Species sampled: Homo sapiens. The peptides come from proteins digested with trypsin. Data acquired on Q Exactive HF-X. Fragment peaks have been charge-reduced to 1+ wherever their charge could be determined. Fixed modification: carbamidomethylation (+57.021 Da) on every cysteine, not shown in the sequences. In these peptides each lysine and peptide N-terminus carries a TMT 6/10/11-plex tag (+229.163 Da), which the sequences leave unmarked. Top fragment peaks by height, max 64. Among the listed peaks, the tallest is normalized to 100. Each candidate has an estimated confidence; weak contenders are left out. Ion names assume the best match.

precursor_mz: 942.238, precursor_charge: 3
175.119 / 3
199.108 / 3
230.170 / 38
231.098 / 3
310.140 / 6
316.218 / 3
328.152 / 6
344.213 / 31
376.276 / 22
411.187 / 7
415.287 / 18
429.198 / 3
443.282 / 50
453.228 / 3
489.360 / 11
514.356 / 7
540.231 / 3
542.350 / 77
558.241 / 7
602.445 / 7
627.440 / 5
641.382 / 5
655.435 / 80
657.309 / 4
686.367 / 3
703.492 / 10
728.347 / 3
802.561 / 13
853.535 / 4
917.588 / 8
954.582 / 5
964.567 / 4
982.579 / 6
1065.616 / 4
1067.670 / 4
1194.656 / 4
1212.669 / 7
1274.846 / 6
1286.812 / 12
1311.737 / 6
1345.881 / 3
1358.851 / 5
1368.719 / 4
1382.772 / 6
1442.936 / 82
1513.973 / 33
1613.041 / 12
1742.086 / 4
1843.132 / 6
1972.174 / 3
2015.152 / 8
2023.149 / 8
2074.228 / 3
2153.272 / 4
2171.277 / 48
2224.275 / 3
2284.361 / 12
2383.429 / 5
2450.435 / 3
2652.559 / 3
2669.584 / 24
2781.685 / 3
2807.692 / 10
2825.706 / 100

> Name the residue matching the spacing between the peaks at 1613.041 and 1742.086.
With a residue mass of 129.043, glutamate (E) matches the gap of 129.045.

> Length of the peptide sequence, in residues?
20 amino acid residues.

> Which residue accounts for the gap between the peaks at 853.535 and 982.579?
Subtraction gives 129.044, which matches the residue mass of glutamate (E) (129.043).

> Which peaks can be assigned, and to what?
1442.94: y9 | 655.44: b4 | 542.35: b3 | 443.28: b2 | 230.17: whole tag | 1513.97: y10 | 344.21: b1 | 376.28: y1 | 415.29: a2 | 802.56: y5 | 1613.04: y11 | 489.36: y2 | 703.49: y4 | 917.59: y6 | 2023.15: b15 | 1212.67: b9 | 602.45: y3 | 558.24: int. PTETE | 514.36: a3 | 1274.85: y7 | 982.58: b7 | 328.15: int. PTE | 1382.77: b11 | 1843.13: y13 | 310.14: int. PTE-H2O | 1311.74: b10 | 627.44: a4 | 954.58: a7 | 641.38: int. PAKD | 853.54: b6 | 964.57: b7-H2O | 657.31: int. PTETEV | 1194.66: b9-H2O | 1742.09: y12 | 1065.62: b8-H2O | 1345.88: y8 | 1972.17: y14 | 429.20: int. PTET | 316.22: a1 | 199.11: int. PT | 231.10: int. TE

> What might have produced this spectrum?
  NVVLPTETEVAPAKDVTLLK [99%]